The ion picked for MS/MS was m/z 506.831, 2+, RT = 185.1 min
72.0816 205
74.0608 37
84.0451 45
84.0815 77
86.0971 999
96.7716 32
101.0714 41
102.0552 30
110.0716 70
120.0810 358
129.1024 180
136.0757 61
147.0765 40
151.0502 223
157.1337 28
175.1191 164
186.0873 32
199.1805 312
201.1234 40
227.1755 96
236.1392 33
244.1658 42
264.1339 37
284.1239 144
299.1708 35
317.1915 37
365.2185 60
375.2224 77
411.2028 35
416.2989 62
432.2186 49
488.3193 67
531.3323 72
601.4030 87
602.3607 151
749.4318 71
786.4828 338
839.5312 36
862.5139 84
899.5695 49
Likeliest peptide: LLGQLLSLR - 0.98
Modifications: none
Formula: C46H85N13O12
Share of listed intensity explained: 50%
Backbone bonds with an ion: 5 of 8
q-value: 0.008
Peaks accounted for: y1 175.1191; y4 488.3193; y5 601.4030; y7 786.4828; y8 899.5695; b2 227.1755; a2 199.1805; internal GQ 186.0873; internal LS 201.1234; internal LGQ 299.1708; immonium Q-NH3 84.0451; immonium L/I 86.0971; immonium Q 101.0714

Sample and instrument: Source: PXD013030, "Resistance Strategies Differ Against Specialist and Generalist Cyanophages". Sample details: organism: Synechococcus; treatment: cyanophage infection. For digestion, trypsin was used. Mass spectrometer: Q Exactive. Fragmentation method: HCD.